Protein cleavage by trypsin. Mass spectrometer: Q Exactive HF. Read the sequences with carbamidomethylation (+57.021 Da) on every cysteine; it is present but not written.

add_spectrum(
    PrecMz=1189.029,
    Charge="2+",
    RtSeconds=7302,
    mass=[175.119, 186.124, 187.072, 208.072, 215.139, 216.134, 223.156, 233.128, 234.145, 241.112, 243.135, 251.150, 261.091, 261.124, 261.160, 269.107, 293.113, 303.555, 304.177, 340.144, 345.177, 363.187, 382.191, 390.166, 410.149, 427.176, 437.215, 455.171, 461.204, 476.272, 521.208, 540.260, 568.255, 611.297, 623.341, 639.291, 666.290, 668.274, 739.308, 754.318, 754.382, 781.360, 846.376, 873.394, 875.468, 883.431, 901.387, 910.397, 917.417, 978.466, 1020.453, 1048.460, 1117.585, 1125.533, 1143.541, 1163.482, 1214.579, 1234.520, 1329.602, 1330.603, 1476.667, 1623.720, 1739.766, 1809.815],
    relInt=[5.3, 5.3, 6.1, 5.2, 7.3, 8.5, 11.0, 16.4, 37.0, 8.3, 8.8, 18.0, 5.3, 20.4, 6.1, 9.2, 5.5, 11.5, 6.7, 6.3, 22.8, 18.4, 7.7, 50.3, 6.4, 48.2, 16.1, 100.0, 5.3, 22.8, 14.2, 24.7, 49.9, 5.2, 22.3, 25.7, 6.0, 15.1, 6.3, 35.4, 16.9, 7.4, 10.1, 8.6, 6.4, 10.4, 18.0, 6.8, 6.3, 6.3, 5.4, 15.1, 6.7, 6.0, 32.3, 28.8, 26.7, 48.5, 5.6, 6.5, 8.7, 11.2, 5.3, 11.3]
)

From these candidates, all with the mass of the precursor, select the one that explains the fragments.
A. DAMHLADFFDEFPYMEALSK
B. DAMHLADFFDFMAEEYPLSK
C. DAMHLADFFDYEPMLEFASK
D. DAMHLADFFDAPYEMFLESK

D: DAMHLADFFDAPYEMFLESK.

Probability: 99%
Ion assignments: 234.145 -> y2; 363.187 -> y3; 476.272 -> y4; 623.341 -> y5; 754.382 -> y6; 883.431 -> y7; 1143.541 -> y9; 1214.579 -> y10; 1329.602 -> y11; 1476.667 -> y12; 1809.815 -> y15; 187.072 -> b2; 455.171 -> b4; 568.255 -> b5; 639.291 -> b6; 754.318 -> b7; 901.387 -> b8; 1048.460 -> b9; 1163.482 -> b10; 1234.520 -> b11; 666.290 -> b12 2+; 216.134 -> y2-H2O; 345.177 -> y3-H2O; 1125.533 -> y9-H2O; 427.176 -> a4; 540.260 -> a5; 611.297 -> a6; 873.394 -> a8; 215.139 -> internal LE-CO; 223.156 -> internal HL-CO; 233.128 -> internal PY-CO; 241.112 -> internal MH-CO; 243.135 -> internal LE; 251.150 -> internal HL; 261.091 -> internal EM; 261.124 -> internal PY; 261.160 -> internal FL; 269.107 -> internal MH; 293.113 -> internal YE; 340.144 -> internal AMH; 382.191 -> internal MHL; 390.166 -> internal PYE; 437.215 -> internal HLAD; 461.204 -> internal APYE; 521.208 -> internal PYEM; 668.274 -> internal PYEMF; 781.360 -> internal PYEMFL; 1330.603 -> y11 13C